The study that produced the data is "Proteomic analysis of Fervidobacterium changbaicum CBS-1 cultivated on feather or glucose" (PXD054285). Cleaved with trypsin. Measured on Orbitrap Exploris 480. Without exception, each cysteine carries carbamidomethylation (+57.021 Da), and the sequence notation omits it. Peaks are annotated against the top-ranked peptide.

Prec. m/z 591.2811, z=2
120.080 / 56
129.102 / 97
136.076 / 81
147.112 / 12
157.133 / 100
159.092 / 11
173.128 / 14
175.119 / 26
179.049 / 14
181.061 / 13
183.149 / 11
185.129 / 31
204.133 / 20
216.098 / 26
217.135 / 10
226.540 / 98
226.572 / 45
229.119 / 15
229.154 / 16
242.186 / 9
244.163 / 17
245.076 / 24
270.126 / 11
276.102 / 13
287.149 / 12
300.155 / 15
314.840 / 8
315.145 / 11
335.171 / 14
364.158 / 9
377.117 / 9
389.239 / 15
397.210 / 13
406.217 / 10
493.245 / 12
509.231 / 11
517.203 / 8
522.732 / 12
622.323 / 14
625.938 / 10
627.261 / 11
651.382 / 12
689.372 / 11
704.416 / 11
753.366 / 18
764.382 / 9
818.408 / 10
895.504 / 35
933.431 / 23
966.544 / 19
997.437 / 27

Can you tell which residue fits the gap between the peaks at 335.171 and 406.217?
Peak-to-peak difference 71.046; matches alanine (A), residue mass 71.037.

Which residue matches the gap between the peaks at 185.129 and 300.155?
The separation is 115.026, consistent with aspartate (D) at residue mass 115.027.

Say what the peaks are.
129.102 (y1-H2O+), 147.112 (y1+), 157.133 (a2+), 185.129 (b2+), 204.133 (y2+), 300.155 (b3+), 335.171 (y3+), 406.217 (y4+), 493.245 (y5+), 753.366 (y7+), 818.408 (y8-CH4SO+), 933.431 (y9-CH4SO+), 997.437 (y9+)

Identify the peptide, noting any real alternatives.
  ALDEM[Oxidation]LSAMGK: 85%
  ALDEMLSAM[Oxidation]GK: 10%
Same sequence; the site is what is uncertain.

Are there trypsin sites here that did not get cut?
Missed sites: 0.

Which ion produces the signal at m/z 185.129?
The ion b2+ accounts for m/z 185.129: the first 2 residues (AL), charge 1+.

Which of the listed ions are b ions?
b2 and b3.